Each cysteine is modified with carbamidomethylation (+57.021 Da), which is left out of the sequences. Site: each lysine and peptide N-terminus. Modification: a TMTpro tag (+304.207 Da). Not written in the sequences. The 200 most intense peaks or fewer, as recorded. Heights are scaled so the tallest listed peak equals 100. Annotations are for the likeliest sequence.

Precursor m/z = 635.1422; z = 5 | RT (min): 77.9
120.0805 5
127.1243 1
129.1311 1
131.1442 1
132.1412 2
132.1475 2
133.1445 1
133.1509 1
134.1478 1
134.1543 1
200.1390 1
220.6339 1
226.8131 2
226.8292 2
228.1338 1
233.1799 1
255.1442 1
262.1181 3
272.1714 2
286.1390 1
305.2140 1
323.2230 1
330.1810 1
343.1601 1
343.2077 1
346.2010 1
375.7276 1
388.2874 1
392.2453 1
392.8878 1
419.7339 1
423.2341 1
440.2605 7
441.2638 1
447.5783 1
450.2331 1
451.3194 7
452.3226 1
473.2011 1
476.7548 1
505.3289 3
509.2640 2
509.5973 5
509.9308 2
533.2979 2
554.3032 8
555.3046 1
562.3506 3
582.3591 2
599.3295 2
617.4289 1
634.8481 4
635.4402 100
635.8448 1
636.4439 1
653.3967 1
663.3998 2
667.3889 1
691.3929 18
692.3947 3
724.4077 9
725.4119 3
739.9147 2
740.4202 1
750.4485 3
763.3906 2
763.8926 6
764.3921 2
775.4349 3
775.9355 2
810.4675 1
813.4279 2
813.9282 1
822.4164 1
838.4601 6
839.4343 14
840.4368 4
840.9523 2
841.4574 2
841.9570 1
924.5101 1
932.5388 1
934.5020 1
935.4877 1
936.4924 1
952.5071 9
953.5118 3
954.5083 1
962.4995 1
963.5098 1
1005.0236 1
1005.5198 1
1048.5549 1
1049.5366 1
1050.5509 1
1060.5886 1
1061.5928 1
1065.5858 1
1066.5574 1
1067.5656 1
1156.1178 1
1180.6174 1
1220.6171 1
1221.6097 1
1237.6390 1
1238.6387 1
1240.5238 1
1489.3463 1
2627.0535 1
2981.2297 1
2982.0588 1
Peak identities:
451.3194 y1 +K
582.3591 y2 +M
653.3967 y3 +A
750.4485 y4 +P
375.7276 y4(2+)
1050.5509 y7 +NDA
952.5071 y16(2+)
932.5388 b6
1060.5886 b7 +Q
599.3295 b8(2+) +H
739.9147 b11(2+) +APL
775.4349 b12(2+) +A
840.9523 b13(2+) +M
1005.0236 b17(2+)
1180.6174 b8-NH3
286.1390 int(DGI)
343.1601 int(IND)
305.2140 whole tag
127.1243 reporter
129.1311 reporter
131.1442 reporter
132.1412 reporter
132.1475 reporter
133.1445 reporter
133.1509 reporter
134.1478 reporter
134.1543 reporter
452.3226 y1 isotope
740.4202 b11(2+) isotope
775.9355 b12(2+) isotope
841.4574 b13(2+) isotope
841.9570 b13(2+) 2nd isotope
1005.5198 b17(2+) isotope
1061.5928 b7 isotope
Sequence: AVTELNQHAPLAMVGDGINDAPAMK
Est. probability: 99%
Mods: only the fixed ones
Calculated monoisotopic mass: 3170.6713 Da
Precursor mass error: +1.0 ppm
Explained intensity: 18%
Backbone bonds with an ion: 13 of 24
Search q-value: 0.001

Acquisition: Peptides were generated by digestion with trypsin. For these measurements the instrument was Orbitrap Fusion Lumos.